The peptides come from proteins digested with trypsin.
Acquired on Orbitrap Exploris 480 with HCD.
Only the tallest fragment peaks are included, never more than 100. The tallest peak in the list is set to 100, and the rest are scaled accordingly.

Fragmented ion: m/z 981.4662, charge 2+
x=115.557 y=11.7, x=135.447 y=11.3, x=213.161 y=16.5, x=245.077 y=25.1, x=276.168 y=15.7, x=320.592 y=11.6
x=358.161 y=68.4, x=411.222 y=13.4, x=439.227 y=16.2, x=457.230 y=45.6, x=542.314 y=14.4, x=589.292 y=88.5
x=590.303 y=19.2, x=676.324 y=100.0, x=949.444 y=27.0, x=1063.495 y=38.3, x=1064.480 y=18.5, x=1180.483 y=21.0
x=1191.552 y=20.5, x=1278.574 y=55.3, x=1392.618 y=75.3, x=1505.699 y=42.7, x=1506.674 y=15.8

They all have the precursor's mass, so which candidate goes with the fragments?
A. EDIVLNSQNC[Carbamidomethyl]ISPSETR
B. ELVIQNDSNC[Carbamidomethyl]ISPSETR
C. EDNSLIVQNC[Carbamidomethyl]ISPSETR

A, namely EDIVLNSQNC[Carbamidomethyl]ISPSETR. b and y ions matched in the spectrum: 12 for A, 5 for B and 7 for C.

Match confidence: 99%
Fragment ions: [(276.168, "y_2"), (589.292, "y_5"), (676.324, "y_6"), (949.444, "y_8"), (1063.495, "y_9"), (1191.552, "y_10"), (1278.574, "y_11"), (1392.618, "y_12"), (1505.699, "y_13"), (245.077, "b_2"), (358.161, "b_3"), (457.230, "b_4"), (213.161, "internal IV")]